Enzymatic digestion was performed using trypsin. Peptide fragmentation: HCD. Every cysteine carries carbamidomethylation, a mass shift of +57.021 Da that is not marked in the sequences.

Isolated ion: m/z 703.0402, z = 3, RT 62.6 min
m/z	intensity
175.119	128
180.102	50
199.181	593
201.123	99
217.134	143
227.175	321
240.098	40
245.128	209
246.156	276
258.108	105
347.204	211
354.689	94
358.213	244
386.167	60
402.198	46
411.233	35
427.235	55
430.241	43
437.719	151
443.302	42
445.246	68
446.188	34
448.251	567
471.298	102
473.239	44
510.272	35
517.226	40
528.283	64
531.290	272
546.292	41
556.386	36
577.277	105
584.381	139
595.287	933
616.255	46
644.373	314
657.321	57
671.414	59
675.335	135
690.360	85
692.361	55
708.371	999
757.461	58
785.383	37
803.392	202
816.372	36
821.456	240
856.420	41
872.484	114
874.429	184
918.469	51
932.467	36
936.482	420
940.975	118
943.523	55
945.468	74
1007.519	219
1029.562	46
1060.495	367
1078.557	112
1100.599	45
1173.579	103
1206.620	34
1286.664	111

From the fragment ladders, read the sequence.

The precursor sits at m/z 703.0402 with charge 3+, so the neutral mass is 2106.099 Da.

The y ions, taken from the C-terminus, build up from water plus a proton (19.018):
y1 175.119: +156.101 = R
y2 246.156: +71.037 = A
y3 347.204: +101.048 = T
y4 448.251: +101.047 = T
y5 595.287: +147.036 = M(+15.99)
y6 708.371: +113.084 = L/I
y7 821.456: +113.085 = L/I
y8 936.482: +115.026 = D
y9 1007.519: +71.037 = A
y10 1078.557: +71.038 = A
y11 1206.620: +128.063 = Q
Subtract the last y ion from the whole peptide (MH+): 900.49 = residues not identified by this step

b ladder, read from the N-terminal end, beginning with a proton (1.007):
b2 227.175: +226.168 = a mass that would fit L/I + L/I
b4 471.298: +244.123 = tentatively F + P, or L/I + M, order unknown
b5 584.381: +113.083 = L/I
b6 671.414: +87.033 = S
b(n) 1029.562: +358.148 = residues not identified by this step
b(n) 1100.599: +71.037 = A
b(n) 1286.664: +186.065 = tentatively W, or A + D, or E + G, order unknown

b 671.414 plus y 1206.620 differs from the neutral mass plus two protons by 230.08 = tentatively E + T, order unknown

Sequence with mass gaps: (226.168 Da)(244.123 Da)LS(230.08 Da)QAADLLM[+15.9949]TTAR. L stands for leucine or isoleucine, which have the same mass.

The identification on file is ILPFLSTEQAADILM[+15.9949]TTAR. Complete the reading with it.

IL weighs 226.168, for the gap of 226.168.
PF weighs 244.121, for the gap of 244.123.
TE weighs 230.090, for the gap of 230.08.
Its calculated mass is 2106.103 Da, and the precursor gives 2106.099.

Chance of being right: 0.99
Annotation: 175.119 (y(1)+), 199.181 (a(2)+), 201.123 (LS internal), 217.134 (PF-CO internal), 227.175 (b(2)+), 240.098 (EQ-H2O internal), 245.128 (PF internal), 246.156 (y(2)+), 258.108 (EQ internal), 347.204 (y(3)+), 354.689 (y(6)++), 358.213 (LPF internal), 386.167 (QAAD internal), 411.233 (y(7)++), 430.241 (y(4)-H2O+), 443.302 (a(4)+), 445.246 (PFLS internal), 446.188 (STEQ internal), 448.251 (y(4)+), 471.298 (b(4)+), 531.290 (y(5)-CH4SO+), 546.292 (PFLST internal), 556.386 (a(5)+), 577.277 (y(5)-H2O+), 584.381 (b(5)+), 595.287 (y(5)+), 644.373 (y(6)-CH4SO+), 671.414 (b(6)+), 675.335 (PFLSTE internal), 690.360 (y(6)-H2O+), 708.371 (y(6)+), 757.461 (y(7)-CH4SO+), 821.456 (y(7)+), 872.484 (y(8)-CH4SO+), 918.469 (y(8)-H2O+), 932.467 (y(17)-NH3++), 936.482 (y(8)+), 940.975 (y(17)++), 943.523 (y(9)-CH4SO+), 1007.519 (y(9)+), 1029.562 (b(9)+), 1078.557 (y(10)+), 1100.599 (b(10)+), 1206.620 (y(11)+), 1286.664 (b(12)+)